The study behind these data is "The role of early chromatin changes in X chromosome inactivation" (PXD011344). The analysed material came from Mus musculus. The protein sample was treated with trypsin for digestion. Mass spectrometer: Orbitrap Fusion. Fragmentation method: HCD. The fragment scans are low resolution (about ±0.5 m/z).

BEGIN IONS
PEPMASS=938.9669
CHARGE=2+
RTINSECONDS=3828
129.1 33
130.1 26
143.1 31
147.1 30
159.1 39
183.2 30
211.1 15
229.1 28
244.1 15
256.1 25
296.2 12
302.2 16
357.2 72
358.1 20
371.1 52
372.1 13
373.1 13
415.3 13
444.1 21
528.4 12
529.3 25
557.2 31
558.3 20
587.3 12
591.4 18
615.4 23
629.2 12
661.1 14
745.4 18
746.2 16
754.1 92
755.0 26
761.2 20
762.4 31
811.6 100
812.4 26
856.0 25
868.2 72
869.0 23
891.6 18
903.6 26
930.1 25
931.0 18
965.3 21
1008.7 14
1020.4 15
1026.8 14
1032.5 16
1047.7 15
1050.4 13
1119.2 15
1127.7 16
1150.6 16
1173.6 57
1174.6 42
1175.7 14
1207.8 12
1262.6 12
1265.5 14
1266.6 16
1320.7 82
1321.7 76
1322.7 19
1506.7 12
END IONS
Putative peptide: AAIDWFD(-h2o)GKEFSGNPIK
ID confidence: likely, 75%
Also possible: AAIDWFDGKE(-h2o)FSGNPIK, unlikely, 10%
The site of the modification is ambiguous.
Measured neutral mass: 1875.919 Da
Assigned peaks under the best match: 147.1 (y1 +K) | 357.2 (y3 +PI) | 528.4 (y5 +GN) | 615.4 (y6 +S) | 762.4 (y7 +F) | 1173.6 (y11) | 587.3 (y11 2+) | 1320.7 (y12 +F) | 661.1 (y12 2+) | 1506.7 (y13 +W) | 754.1 (y13 2+) | 811.6 (y14 2+ +D) | 868.2 (y15 2+ +I) | 903.6 (y16 2+ +A) | 143.1 (b2 +AA) | 256.1 (b3 +I) | 371.1 (b4 +D) | 557.2 (b5 +W) | 1262.6 (b11) | 129.1 (y1-H2O) | 745.4 (y7-NH3) | 529.3 (a5) | 930.1 (parent-H2O 2+) | 159.1 (immonium W) | 358.1 (y3 13C) | 372.1 (b4 13C) | 1174.6 (y11 13C) | 1321.7 (y12 13C)